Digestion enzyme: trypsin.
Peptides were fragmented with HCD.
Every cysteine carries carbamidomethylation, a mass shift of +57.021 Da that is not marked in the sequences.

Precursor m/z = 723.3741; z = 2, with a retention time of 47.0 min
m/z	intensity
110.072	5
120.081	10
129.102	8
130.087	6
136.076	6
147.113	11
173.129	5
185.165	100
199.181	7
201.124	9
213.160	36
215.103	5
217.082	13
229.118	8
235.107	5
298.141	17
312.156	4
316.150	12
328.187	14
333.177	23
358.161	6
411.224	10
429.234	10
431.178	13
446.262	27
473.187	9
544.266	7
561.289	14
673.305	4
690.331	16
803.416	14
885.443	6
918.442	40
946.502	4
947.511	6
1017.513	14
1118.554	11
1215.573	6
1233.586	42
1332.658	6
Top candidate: IVDTVDIEDIGEK
Confidence: confident
Mods: none | Molecular formula: C62H104N14O25 | Calculated monoisotopic mass: 1444.7297 Da | Mass error: +2.7 ppm | Cleavages seen: 11 of 12
Explained peaks: 147.113 y1 +K, 333.177 y3 +GE, 446.262 y4 +I, 561.289 y5 +D, 690.331 y6 +E, 803.416 y7 +I, 918.442 y8 +D, 1017.513 y9 +V, 1118.554 y10 +T, 1233.586 y11 +D, 1332.658 y12 +V, 213.160 b2 +IV, 328.187 b3 +D, 429.234 b4 +T, 129.102 y1-H2O, 130.087 y1-NH3, 316.150 y3-NH3, 544.266 y5-NH3, 673.305 y6-NH3, 1215.573 y11-H2O, 411.224 b4-H2O, 185.165 a2, 173.129 internal-TV-CO, 201.124 internal-TV, 215.103 internal-VD, 217.082 internal-DT, 229.118 internal-DI, 358.161 internal-DIE, 431.178 internal-DTVD, 473.187 internal-DIED